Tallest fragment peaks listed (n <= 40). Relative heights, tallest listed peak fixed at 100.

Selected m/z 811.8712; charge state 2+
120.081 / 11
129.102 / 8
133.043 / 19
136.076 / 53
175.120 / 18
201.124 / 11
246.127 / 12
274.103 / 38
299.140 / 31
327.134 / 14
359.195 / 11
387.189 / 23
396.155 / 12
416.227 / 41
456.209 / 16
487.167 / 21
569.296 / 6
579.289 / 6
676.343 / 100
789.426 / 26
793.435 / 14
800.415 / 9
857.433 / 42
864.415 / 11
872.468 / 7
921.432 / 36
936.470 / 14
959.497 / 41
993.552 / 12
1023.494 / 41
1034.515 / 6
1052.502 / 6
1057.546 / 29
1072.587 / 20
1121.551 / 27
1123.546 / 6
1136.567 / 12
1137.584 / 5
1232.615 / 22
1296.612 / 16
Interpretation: YYC(cam)LSM(ox)LPYPSGR
Posterior probability: 99%
Chemical formula: C73H107N17O21S2; Calculated monoisotopic mass: 1621.7269 Da; Cleavages seen: 9 of 12; Neutral mass: 1621.728 Da; Order taken from the database: P10-G12
Interpreted peaks:
m/z 133.043: immonium C(cam)
m/z 136.076: immonium Y
m/z 175.120: y1
m/z 201.124: int(LS)
m/z 299.140: a2
m/z 327.134: b2
m/z 416.227: y4
m/z 487.167: b3
m/z 579.289: y5
m/z 676.343: y6
m/z 789.426: y7
m/z 872.468: y8-CH4SO
m/z 936.470: y8
m/z 959.497: y9-CH4SO
m/z 1023.494: y9
m/z 1072.587: y10-CH4SO
m/z 1232.615: y11-CH4SO
m/z 1296.612: y11

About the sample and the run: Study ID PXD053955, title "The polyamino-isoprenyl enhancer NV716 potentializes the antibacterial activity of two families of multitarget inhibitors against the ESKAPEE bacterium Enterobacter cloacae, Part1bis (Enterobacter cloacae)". The sample comes from Enterobacter cloacae. Conditions of this sample: strain: ATCC 23355; material: cell lysate; extract: streptavidin enrichment of click-labelled proteins. The enzyme used for digestion was trypsin. Note that the instrument was Q Exactive Plus. Where isotope peaks gave a fragment's charge, it was converted to its singly charged m/z.